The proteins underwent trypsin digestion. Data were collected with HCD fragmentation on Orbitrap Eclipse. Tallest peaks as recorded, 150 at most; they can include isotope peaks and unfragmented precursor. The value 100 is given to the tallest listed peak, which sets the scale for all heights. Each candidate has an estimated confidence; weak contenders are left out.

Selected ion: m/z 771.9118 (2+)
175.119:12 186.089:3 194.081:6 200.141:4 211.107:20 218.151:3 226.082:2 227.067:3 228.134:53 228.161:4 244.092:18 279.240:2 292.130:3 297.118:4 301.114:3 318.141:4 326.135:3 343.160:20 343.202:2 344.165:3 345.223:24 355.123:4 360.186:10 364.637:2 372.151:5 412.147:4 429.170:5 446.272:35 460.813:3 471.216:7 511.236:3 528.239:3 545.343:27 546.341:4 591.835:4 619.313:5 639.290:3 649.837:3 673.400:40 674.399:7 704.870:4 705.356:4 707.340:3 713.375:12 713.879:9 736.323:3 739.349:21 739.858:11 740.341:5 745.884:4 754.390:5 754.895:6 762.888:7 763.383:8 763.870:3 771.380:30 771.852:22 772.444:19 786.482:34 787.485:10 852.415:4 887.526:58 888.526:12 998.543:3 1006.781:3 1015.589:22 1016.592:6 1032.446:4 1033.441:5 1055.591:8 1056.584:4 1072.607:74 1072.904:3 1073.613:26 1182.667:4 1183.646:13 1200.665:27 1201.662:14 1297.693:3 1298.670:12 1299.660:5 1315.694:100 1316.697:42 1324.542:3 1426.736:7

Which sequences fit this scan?
VQDQGQTLQVTGLR (almost certain, 99%)

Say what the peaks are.
ion	m/z
y(1)	175.119
int. QG	186.089
a(2)	200.141
b(2)-NH3	211.107
b(2)	228.134
int. QD	244.092
int. DQG	301.114
b(3)-NH3	326.135
b(3)	343.160
b(3) M+1	344.165
y(3)	345.223
int. QDQ	372.151
int. QDQG	429.170
y(4)	446.272
b(4)	471.216
b(5)	528.239
y(5)	545.343
y(11)-H2O++	591.835
y(12)-NH3++	649.837
y(6)	673.400
y(6) M+1	674.399
y(13)-H2O++	713.375
y(13)-H2O++ M+1	713.879
y(7)	786.482
y(7) M+1	787.485
b(8)-H2O	852.415
y(8)	887.526
y(8) M+1	888.526
y(9)	1015.589
y(9) M+1	1016.592
y(10)-NH3	1055.591
y(10)	1072.607
y(10) M+1	1073.613
y(11)-H2O	1182.667
y(11)-NH3	1183.646
y(11)	1200.665
y(11) M+1	1201.662
y(12)-H2O	1297.693
y(12)-NH3	1298.670
y(12)	1315.694
y(12) M+1	1316.697
y(13)-NH3	1426.736

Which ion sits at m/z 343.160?
The ion observed at m/z 343.160 is b(3). It represents the first 3 residues (VQD), charge 1+.

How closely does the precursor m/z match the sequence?
-4.6 ppm, based on a calculated m/z of 771.9154.

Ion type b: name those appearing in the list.
b2, b3, b4 and b5.